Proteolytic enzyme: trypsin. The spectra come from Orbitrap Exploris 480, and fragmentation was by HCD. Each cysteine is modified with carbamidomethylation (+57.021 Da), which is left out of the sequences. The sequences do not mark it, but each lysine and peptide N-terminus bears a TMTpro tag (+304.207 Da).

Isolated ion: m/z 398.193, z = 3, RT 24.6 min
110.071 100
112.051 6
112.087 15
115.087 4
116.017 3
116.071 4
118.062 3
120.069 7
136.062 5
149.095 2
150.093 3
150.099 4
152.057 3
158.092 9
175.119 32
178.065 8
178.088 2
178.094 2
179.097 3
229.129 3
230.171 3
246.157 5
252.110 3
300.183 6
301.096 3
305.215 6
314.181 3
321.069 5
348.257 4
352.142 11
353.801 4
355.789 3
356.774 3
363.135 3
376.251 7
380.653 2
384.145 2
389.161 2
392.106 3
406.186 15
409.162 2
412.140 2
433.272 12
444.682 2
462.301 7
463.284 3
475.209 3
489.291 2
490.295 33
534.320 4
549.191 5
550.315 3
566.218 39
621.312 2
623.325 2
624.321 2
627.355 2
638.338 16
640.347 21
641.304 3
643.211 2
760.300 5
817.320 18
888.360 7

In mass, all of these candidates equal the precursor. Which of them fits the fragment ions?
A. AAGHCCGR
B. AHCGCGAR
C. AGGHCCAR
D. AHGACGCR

AGGHCCAR (C). Count of matched b and y ions: 4 for A, 5 for B, 14 for C and 4 for D.

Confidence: secure
Ions assigned: 175.119 -> y1; 246.157 -> y2; 406.186 -> y3; 566.218 -> y4; 352.142 -> y5(2+); 760.300 -> y6; 380.653 -> y6(2+); 817.320 -> y7; 409.162 -> y7(2+); 376.251 -> b1; 433.272 -> b2; 490.295 -> b3; 627.355 -> b4; 314.181 -> b4(2+); 158.092 -> y1-NH3; 229.129 -> y2-NH3; 389.161 -> y3-NH3; 549.191 -> y4-NH3; 348.257 -> a1; 462.301 -> a3; 252.110 -> internal-GGH; 321.069 -> internal-CC; 392.106 -> internal-CCA; 412.140 -> internal-GGHC; 110.071 -> immonium H; 112.087 -> immonium R-NH3; 305.215 -> cleaved tag